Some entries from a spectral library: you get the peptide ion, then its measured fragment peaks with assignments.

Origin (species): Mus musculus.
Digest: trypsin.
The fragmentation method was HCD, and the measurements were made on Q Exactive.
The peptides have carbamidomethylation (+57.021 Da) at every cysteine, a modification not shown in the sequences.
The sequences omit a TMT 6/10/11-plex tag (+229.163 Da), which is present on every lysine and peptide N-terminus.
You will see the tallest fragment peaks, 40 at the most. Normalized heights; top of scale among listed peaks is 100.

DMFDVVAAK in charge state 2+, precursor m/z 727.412
100.104|3.0
120.081|4.4 immonium F
136.062|4.6
173.150|3.6
175.119|2.7
176.160|6.4
186.153|6.0
188.160|12.3
230.170|82.0 whole tag
247.197|3.9
248.181|5.9
273.212|16.9
345.197|72.6 b1
376.276|45.2 y1
394.143|5.0 int MFD
447.313|36.9 y2
448.243|17.0 a2
473.256|3.6
476.238|27.4 b2
518.350|41.5 y3
595.311|9.1 a3
617.419|24.0 y4
623.306|10.7 b3
666.348|3.0
716.487|22.0 y5
738.333|100.0 b4
809.407|4.2 a5
831.514|8.1 y6
837.402|32.4 b5
908.473|3.8 a6
936.470|23.1 b6
978.580|4.9 y7
1007.508|13.0 b7
1078.545|4.8 b8
1109.625|3.5 y8
1110.628|3.7 y8 M+1
1295.688|2.9
1296.689|7.1
1297.693|7.9
1298.692|8.5
ID confidence: 0.99